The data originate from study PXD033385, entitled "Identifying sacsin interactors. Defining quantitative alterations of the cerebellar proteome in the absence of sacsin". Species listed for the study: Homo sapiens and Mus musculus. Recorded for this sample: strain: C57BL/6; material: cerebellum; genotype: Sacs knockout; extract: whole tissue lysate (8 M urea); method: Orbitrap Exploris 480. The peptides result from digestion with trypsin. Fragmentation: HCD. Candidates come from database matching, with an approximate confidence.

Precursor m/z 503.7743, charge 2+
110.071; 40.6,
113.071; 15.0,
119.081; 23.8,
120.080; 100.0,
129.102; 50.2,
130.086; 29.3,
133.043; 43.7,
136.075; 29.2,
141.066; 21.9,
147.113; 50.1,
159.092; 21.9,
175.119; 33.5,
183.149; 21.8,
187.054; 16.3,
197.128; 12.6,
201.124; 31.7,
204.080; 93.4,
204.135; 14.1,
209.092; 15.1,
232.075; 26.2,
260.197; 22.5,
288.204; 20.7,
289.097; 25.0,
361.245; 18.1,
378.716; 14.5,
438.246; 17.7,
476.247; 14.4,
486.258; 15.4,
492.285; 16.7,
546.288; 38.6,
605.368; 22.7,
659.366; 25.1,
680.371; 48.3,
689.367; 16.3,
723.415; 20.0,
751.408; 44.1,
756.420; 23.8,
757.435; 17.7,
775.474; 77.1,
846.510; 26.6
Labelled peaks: y1 +K = 147.113, y2 +L = 260.197, y3 +T = 361.245, y4 +M = 492.285, y5 +L = 605.368, y7 +GL = 775.474, y8 +A = 846.510, b2 +C(cam)A = 232.075, b3 +G = 289.097, y1-H2O = 129.102, y1-NH3 = 130.086, a1 = 133.043, a2 = 204.080
Top candidate: C(cam)AGLLMTLK
Estimated probability: 99%
Elemental formula: C43H79N11O12S2 | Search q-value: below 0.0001 | Neutral mass: 1005.534 Da